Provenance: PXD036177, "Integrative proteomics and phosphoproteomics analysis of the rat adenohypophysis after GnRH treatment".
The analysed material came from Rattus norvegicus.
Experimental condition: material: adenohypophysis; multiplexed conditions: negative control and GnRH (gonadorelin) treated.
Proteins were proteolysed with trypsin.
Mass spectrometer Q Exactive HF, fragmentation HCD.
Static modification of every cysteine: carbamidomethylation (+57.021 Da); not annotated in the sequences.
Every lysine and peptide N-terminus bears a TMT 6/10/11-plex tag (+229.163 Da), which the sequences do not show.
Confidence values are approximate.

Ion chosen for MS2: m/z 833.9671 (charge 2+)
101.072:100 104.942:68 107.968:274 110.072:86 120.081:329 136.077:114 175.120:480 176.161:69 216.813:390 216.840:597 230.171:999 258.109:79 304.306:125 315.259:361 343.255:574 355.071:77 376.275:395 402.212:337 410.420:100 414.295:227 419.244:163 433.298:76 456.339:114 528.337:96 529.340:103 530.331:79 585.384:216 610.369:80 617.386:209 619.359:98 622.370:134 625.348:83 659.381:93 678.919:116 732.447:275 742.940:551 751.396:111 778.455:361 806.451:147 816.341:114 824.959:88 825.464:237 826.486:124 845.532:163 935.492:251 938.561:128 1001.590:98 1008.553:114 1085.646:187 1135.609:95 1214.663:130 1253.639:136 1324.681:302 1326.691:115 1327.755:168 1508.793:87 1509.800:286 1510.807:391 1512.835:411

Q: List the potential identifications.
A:
  IANMFELSLPFR | 0.99

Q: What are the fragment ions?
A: 120.081 is immonium F | 175.120 is y_1 | 230.171 is tag ion | 315.259 is a_1 | 343.255 is b_1 | 402.212 is y_3-NH3 | 414.295 is b_2 | 419.244 is y_3 | 528.337 is b_3 | 619.359 is y_5 | 659.381 is b_4 | 732.447 is y_6 | 778.455 is a_5 | 806.451 is b_5 | 824.959 is parent-H2O^2+ | 825.464 is parent-NH3^2+ | 935.492 is b_6 | 1008.553 is y_8 | 1135.609 is b_8 | 1253.639 is y_10 | 1324.681 is y_11 | 1327.755 is b_10-H2O

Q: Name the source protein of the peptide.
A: Dedicator of cytokinesis 7 (Dock7, A0A8I6ACL2), residues 1169 to 1180 (shared; other genes: 1).

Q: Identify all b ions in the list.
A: b1, b2, b3, b4, b5, b6 and b8.

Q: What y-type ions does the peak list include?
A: y1, y3, y5, y6, y8, y10 and y11.